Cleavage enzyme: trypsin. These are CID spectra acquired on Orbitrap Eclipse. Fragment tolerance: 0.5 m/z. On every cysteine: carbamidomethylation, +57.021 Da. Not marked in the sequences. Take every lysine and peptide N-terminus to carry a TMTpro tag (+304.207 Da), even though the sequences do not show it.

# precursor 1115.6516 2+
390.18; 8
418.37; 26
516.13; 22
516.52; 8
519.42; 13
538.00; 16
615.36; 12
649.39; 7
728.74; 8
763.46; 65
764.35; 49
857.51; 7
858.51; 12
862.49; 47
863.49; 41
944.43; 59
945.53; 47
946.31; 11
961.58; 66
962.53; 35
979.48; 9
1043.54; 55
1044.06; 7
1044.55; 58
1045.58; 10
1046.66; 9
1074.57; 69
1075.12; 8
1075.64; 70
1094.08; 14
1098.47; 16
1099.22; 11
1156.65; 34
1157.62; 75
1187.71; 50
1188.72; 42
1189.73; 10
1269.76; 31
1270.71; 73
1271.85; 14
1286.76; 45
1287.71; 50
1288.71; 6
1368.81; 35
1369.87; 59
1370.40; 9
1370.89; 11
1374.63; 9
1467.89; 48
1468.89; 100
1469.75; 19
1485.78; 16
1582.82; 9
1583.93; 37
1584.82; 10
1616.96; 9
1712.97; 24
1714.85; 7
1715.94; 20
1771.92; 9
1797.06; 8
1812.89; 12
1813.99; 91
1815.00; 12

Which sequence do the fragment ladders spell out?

The uncharged mass of the precursor at m/z 1115.6516 (2+) is 2229.289 Da.

y ladder from the C-terminus, baseline water + proton = 19.018:
y 516.13: +497.11 = residues left unassigned
y 615.36: +99.23 = V
y 857.51: +242.15 = perhaps E + L/I, or N + Q (order unknown)
y 944.43: +86.92 = S
y 1043.54: +99.11 = V
y 1156.65: +113.11 = L/I
y 1269.76: +113.11 = L/I
y 1368.81: +99.05 = V
y 1467.89: +99.08 = V
y 1582.82: +114.93 = D
y 1812.89: +230.07 = perhaps D + D, or E + T, or M + V (order unknown)
From: last y ion; to: whole peptide (MH+); difference: 417.41 = L/I with the terminal +304.21

b series read N-terminus first; origin at a proton (1.007):
b1 418.37: +417.36 = L/I with the terminal +304.21
b2 519.42: +101.05 = T
b4 763.46: +244.04 = perhaps D + E, or F + P, or L/I + M, or M(+15.99) + P (order unknown)
b5 862.49: +99.03 = V
b6 961.58: +99.09 = V
b7 1074.57: +112.99 = L/I
b8 1187.71: +113.14 = L/I
b9 1286.76: +99.05 = V
b 1714.85: +428.09 = residues left unassigned
b 1771.92: +57.07 = G
End of the b ladder to MH+ - H2O: 440.37 = residues left unassigned

Between the cleavages of b 519.42 and y 1582.82, by the precursor mass: 129.06 = E

From these steps alone: LTEDVVLLVS[gap 242.15]VG[gap 440.37]. Leu and Ile weigh the same, so both are written L.

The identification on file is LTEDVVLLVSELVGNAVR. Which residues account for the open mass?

- EL: calculated 242.127, observed 242.15
- NAVR: calculated 440.250, observed 440.37
Peptide mass: 2229.290 Da (calculated).

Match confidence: 0.99
Matched peaks: 1074.57 = b(7), 961.58 = b(6), 763.46 = b(4), 944.43 = y(9), 1043.54 = y(10), 1187.71 = b(8), 1467.89 = y(14), 862.49 = b(5), 1286.76 = b(9), 1188.72 = b(8) iso1, 962.53 = b(6) iso1, 1368.81 = y(13), 1156.65 = y(11), 1269.76 = y(12), 418.37 = b(1), 516.13 = y(5), 519.42 = b(2), 1812.89 = y(17), 615.36 = y(6), 1582.82 = y(15), 1771.92 = b(14), 390.18 = a(1), 857.51 = y(8), 1714.85 = b(13)